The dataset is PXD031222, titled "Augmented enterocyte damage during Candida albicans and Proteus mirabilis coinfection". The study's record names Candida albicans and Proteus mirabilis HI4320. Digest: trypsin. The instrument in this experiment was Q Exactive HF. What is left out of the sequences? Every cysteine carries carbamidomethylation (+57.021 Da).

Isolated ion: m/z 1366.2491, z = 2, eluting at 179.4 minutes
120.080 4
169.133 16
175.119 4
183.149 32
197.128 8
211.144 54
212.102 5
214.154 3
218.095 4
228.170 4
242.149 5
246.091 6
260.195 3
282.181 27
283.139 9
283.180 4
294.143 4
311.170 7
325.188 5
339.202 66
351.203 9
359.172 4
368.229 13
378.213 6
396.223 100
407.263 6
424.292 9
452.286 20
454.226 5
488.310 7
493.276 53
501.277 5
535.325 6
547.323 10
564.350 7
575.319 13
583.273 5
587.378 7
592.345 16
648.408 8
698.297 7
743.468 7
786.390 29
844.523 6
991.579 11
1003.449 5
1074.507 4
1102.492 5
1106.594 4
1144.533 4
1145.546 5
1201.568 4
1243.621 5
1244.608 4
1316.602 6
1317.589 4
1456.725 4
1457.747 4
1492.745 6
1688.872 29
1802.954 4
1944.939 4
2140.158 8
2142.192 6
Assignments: 260.195: y2+; 488.310: y4+; 587.378: y5+; 743.468: y7+; 844.523: y8+; 991.579: y9+; 1106.594: y10+; 1492.745: y14+; 1688.872: y16+; 2140.158: y20+; 211.144: b2+; 282.181: b3+; 396.223: b4+; 493.276: b5+; 592.345: b6+; 378.213: b4-H2O+; 575.319: b6-NH3+; 183.149: a2+; 368.229: a4+; 564.350: a6+; 169.133: int. PV-CO; 197.128: int. PV; 212.102: int. NP; 214.154: int. LQ-CO; 242.149: int. LQ; 283.139: int. ANP; 311.170: int. NPV; 325.188: int. PVGA; 339.202: int. PLQ; 407.263: int. PVPL; 452.286: int. PLQI; 454.226: int. PVGAE; 535.325: int. PVPLQ; 583.273: int. PVGAEE; 648.408: int. PVPLQI; 120.080: imm. F
Best match: [Delta:H(2)C(2)]-LAANPVPLQIPVGAEEDFTGVVDLIK
Chance of being right: 0.90
Monoisotopic mass: 2730.4844 Da | Mass error: -0.3 ppm | Intensity explained: 78% | Cleavages seen: 14 of 25 | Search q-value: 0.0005 | Species: Proteus mirabilis | Precursor neutral mass: 2730.484 Da | Order taken from the database: L1-A2, P7-I10, P11-V12, G13-E16, G20-V21, D23-L24, I25-K26